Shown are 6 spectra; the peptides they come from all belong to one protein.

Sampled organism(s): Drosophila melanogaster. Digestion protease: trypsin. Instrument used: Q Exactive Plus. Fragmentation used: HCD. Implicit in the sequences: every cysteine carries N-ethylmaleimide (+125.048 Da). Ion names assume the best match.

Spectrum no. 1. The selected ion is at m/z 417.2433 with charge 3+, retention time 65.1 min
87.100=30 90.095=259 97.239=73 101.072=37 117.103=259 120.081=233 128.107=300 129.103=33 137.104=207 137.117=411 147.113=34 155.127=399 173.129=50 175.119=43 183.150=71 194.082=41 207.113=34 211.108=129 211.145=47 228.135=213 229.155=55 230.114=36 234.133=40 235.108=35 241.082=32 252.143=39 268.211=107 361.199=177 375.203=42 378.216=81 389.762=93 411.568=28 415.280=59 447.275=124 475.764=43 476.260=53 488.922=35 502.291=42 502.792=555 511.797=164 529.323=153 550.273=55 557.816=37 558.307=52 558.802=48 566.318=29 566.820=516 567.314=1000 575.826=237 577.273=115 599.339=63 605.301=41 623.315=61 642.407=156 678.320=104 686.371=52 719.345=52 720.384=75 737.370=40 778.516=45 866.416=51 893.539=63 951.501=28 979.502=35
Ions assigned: 155.13 y1 +K(+8), 268.21 y2 +L, 415.28 y3 +F, 529.32 y4 +N, 642.41 y5 +L, 778.52 y6 +K(+8), 389.76 y6(2+), 893.54 y7 +D, 447.28 y7(2+), 511.80 y8(2+) +E, 575.83 y9(2+) +Q, 228.14 b2 +VQ, 361.20 b6(2+), 137.12 y1-H2O, 502.79 y8-H2O(2+), 566.82 y9-H2O(2+), 567.31 y9-NH3(2+), 211.11 b2-NH3, 411.57 p-NH3(3+), 252.14 int. DK(+8), 375.20 int. LNF, 101.07 imm Q, 120.08 imm F
Peptide: VQEDK(+8)LNFLK(+8) (99%)

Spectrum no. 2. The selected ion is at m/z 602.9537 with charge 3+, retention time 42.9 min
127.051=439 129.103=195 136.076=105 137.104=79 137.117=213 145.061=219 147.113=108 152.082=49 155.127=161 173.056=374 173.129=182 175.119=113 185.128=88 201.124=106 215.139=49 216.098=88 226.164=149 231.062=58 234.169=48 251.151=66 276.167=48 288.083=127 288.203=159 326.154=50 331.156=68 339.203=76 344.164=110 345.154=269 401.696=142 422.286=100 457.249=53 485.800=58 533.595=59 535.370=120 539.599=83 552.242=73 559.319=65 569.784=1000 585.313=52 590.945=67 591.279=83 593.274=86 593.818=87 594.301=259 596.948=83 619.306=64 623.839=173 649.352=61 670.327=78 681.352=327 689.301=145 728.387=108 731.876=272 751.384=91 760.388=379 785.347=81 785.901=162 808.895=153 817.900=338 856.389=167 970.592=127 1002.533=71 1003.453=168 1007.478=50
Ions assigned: 155.13 y1 +K(+8), 226.16 y2 +A, 422.29 y4 +PV, 535.37 y5 +L, 970.59 y9, 485.80 y9(2+), 559.32 y10(2+) +M(ox), 623.84 y11(2+) +E, 681.35 y12(2+) +D, 731.88 y13(2+) +T, 760.39 y14(2+) +G, 817.90 y15(2+) +D, 173.06 b2 +GD, 288.08 b3 +D, 137.12 y1-H2O, 649.35 y12-CH4SO(2+), 728.39 y14-CH4SO(2+), 751.38 y14-H2O(2+), 785.90 y15-CH4SO(2+), 808.90 y15-H2O(2+), 145.06 a2, 596.95 p-H2O(3+)
Peptide: GDDGTDEM(ox)PK(+8)SDLPVAK(+8) (99%)

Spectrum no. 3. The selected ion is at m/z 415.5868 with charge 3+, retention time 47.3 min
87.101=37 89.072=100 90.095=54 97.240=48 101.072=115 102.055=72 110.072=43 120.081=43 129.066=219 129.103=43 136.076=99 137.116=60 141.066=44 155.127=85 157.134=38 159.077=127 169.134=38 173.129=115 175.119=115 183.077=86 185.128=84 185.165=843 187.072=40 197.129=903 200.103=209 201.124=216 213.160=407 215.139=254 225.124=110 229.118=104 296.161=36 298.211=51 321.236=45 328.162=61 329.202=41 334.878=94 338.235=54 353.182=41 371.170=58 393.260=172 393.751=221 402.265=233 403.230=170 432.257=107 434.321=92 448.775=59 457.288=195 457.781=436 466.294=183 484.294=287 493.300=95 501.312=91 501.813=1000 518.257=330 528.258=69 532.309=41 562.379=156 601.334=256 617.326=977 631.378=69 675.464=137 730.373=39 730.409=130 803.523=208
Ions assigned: 155.13 y1 +K(+8), 321.24 y2 +R(+10), 434.32 y3 +L, 562.38 y4 +Q, 675.46 y5 +L, 338.24 y5(2+), 803.52 y6 +Q, 402.27 y6(2+), 466.29 y7(2+) +Q, 501.81 y8(2+) +A, 334.88 y8(3+), 137.12 y1-H2O, 393.75 y6-NH3(2+), 457.78 y7-NH3(2+), 493.30 y8-NH3(2+), 225.12 b2-H2O, 296.16 b3-H2O, 102.06 a1, 215.14 a2, 328.16 int. AQQ, 101.07 imm Q
Peptide: EIAQQLQLR(+10)K(+8) (99%)

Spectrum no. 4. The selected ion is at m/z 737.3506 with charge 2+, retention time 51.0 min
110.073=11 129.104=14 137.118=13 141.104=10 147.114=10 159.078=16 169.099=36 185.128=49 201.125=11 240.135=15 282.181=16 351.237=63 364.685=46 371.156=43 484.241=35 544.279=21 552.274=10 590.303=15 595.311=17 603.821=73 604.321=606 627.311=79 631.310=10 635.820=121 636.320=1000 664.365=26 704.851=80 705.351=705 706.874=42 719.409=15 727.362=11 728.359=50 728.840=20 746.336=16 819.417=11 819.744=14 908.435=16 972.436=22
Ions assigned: 185.13 y1 +R(+10), 351.24 y2 +R(+10), 728.36 y5 +M(ox)TE, 552.27 y8(2+) +IFD, 636.32 y10(2+) +PA, 371.16 b4, 484.24 b5 +I, 631.31 b6 +F, 746.34 b7 +D, 664.37 y5-CH4SO, 604.32 y10-CH4SO(2+), 627.31 y10-H2O(2+), 705.35 p-CH4SO(2+), 728.84 p-NH3(2+), 141.10 int. PA-CO, 169.10 int. PA, 282.18 int. PAI, 544.28 int. PAIFD
Peptide: SDPAIFDM(ox)TER(+10)R(+10) (99%)

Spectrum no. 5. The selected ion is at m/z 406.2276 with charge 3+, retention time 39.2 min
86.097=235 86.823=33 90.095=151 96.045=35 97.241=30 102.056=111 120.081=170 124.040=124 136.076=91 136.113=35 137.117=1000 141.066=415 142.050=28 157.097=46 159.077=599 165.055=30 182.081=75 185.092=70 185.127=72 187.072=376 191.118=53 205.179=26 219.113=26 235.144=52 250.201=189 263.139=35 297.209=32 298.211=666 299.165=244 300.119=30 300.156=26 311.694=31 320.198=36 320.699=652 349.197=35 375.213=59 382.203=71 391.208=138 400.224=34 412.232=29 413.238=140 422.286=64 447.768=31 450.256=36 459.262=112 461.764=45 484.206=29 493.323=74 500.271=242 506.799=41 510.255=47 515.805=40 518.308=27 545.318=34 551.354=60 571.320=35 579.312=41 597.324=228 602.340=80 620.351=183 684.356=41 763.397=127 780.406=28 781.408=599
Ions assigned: 185.13 y1 +R(+10), 298.21 y2 +L, 413.24 y3 +D, 500.27 y4 +S, 597.32 y5 +P, 299.17 y5(2+), 684.36 y6 +S, 781.41 y7 +P, 391.21 y7(2+), 459.26 y8(2+) +K(+8), 515.81 y9(2+) +L, 187.07 b2 +GE, 300.16 b3 +L, 620.35 b6 +K(+8)PS, 579.31 y5-H2O, 763.40 y7-H2O, 382.20 y7-H2O(2+), 450.26 y8-H2O(2+), 506.80 y9-H2O(2+), 571.32 y10-H2O(2+), 602.34 b6-H2O, 159.08 a2, 400.22 p-H2O(3+), 157.10 int. PS-CO, 185.09 int. PS, 250.20 int. LK(+8), 300.12 int. PSD, 484.21 int. PSPSD, 86.10 imm L/I, 102.06 imm E
Peptide: GELK(+8)PSPSDLR(+10) (99%)

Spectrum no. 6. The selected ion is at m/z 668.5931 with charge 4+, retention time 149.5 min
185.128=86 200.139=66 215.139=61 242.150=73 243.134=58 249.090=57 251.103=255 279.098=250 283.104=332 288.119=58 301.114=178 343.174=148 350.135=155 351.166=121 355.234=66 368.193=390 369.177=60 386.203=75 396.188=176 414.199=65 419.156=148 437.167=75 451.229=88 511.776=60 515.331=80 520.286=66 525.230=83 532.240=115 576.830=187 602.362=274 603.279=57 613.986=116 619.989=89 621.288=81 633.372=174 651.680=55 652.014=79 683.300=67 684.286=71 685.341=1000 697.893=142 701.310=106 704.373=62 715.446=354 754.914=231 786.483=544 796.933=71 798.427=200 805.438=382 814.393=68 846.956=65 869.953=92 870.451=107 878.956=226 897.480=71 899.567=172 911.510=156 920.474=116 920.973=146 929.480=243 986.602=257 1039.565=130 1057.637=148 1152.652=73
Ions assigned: 185.13 y1 +R(+10), 451.23 y3 +HE, 685.34 y5 +PH, 343.17 y5(2+), 798.43 y6 +L, 911.51 y7 +L, 1039.57 y8 +Q, 520.29 y8(2+), 1152.65 y9 +L, 576.83 y9(2+), 633.37 y10(2+) +L, 697.89 y11(2+) +E, 754.91 y12(2+) +N, 805.44 y13(2+) +T, 878.96 y14(2+) +M(ox), 929.48 y15(2+) +T, 619.99 y15(3+), 301.11 b3 +EGN, 414.20 b4 +I, 701.31 b7 +ESA, 814.39 b8 +L, 511.78 y8-NH3(2+), 796.93 y13-NH3(2+), 846.96 y14-CH4SO(2+), 869.95 y14-H2O(2+), 870.45 y14-NH3(2+), 897.48 y15-CH4SO(2+), 920.47 y15-H2O(2+), 920.97 y15-NH3(2+), 283.10 b3-H2O, 396.19 b4-H2O, 525.23 b5-H2O, 683.30 b7-H2O, 684.29 b7-NH3, 386.20 a4, 215.14 int. LT, 242.15 int. LQ, 243.13 int. IE, 249.09 int. TM(ox), 288.12 int. ESA, 355.23 int. LLQ
Peptide: EGNIESALTM(ox)TNELLQLLPHHER(+10) (99%)

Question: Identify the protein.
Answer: procollagen-proline 4-dioxygenase (PH4alphaEFB, Q9VA69).

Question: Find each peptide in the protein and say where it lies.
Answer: VQEDKLNFLK (52-61), EGNIESALTMTNELLQLLPHHER (227-249), EIAQQLQLRK (260-269), GDDGTDEMPKSDLPVAK (272-288), SDPAIFDMTERR (289-300), GELKPSPSDLR (308-318).

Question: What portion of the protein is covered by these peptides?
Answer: 83 of its 550 residues (15%).